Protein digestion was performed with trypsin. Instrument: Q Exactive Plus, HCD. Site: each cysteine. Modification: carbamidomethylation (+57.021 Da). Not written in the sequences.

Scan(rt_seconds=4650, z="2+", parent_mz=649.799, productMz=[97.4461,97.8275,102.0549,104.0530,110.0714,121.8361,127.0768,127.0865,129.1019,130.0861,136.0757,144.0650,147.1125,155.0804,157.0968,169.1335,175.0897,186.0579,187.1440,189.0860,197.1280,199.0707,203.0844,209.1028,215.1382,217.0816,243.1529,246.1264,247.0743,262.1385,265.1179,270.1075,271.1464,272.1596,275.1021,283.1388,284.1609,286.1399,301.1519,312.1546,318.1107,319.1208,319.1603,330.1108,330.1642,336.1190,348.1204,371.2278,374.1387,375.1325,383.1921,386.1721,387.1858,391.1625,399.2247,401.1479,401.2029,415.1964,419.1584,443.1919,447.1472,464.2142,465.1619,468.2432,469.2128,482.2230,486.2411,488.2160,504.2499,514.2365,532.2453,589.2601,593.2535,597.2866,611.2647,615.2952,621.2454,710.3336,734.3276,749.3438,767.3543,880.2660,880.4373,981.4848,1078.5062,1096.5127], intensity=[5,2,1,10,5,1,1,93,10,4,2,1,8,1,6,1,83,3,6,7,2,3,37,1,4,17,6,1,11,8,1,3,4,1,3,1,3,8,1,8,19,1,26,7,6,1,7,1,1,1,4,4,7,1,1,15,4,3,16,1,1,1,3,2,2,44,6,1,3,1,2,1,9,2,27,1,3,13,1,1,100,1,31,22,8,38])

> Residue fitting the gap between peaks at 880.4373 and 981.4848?
Spacing 101.0475 -> threonine (T), residue mass 101.0477.

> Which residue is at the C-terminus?
K (lysine).

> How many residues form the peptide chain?
It has 12 residues.

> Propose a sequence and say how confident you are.
AMDTLGVEYGDK
Match probability: 0.99

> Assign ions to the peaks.
| m/z | ion |
|---|---|
| 147.11 | y1 |
| 262.14 | y2 |
| 319.16 | y3 |
| 482.22 | y4 |
| 611.26 | y5 |
| 710.33 | y6 |
| 767.35 | y7 |
| 880.44 | y8 |
| 981.48 | y9 |
| 1096.51 | y10 |
| 203.08 | b2 |
| 318.11 | b3 |
| 419.16 | b4 |
| 532.25 | b5 |
| 589.26 | b6 |
| 129.10 | y1-H2O |
| 130.09 | y1-NH3 |
| 301.15 | y3-H2O |
| 464.21 | y4-H2O |
| 593.25 | y5-H2O |
| 749.34 | y7-H2O |
| 1078.51 | y10-H2O |
| 401.15 | b4-H2O |
| 514.24 | b5-H2O |
| 175.09 | a2 |
| 391.16 | a4 |
| 504.25 | a5 |
| 157.10 | GV internal |
| 187.14 | TL-CO internal |
| 189.09 | DT-CO internal |
| 197.13 | TL-H2O internal |
| 199.07 | DT-H2O internal |
| 215.14 | TL internal |
| 217.08 | DT internal |
| 247.07 | MD internal |
| 272.16 | TLG internal |
| 286.14 | GVE internal |
| 312.15 | DTL-H2O internal |
| 330.11 | MDT-H2O internal |
| 330.16 | DTL internal |
| 336.12 | YGD internal |
| 348.12 | MDT internal |
| 371.23 | TLGV internal |
| 387.19 | DTLG internal |
| 399.22 | LGVE internal |
| 465.16 | EYGD internal |
| 102.05 | immonium E |
| 104.05 | immonium M |
| 136.08 | immonium Y |